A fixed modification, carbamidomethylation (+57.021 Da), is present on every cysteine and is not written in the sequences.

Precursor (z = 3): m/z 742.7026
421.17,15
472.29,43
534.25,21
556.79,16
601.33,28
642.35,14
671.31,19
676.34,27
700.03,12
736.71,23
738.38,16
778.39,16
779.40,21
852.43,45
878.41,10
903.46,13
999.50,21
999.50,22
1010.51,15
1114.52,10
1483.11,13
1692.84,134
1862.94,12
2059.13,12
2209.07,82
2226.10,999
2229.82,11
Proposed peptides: {"EAYGIHASN(+0.98)GILFNHESPLR": "favoured"}
Peaks accounted for:
y4 472.29
y5 601.33
y6 738.38
y7 852.43
y8 999.50
y9++ 556.79
y14++ 778.39
y15 1692.84
y16++ 903.46
y17 1862.94
b4 421.17
b5 534.25
b6 671.31
b11 1114.52
prec-H2O+++ 736.71
prec 2226.10

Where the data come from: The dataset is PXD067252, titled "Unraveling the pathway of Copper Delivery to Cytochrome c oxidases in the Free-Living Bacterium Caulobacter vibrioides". organism=Caulobacter vibrioides NA1000. The peptides come from proteins digested with trypsin. Data were collected on timsTOF Pro.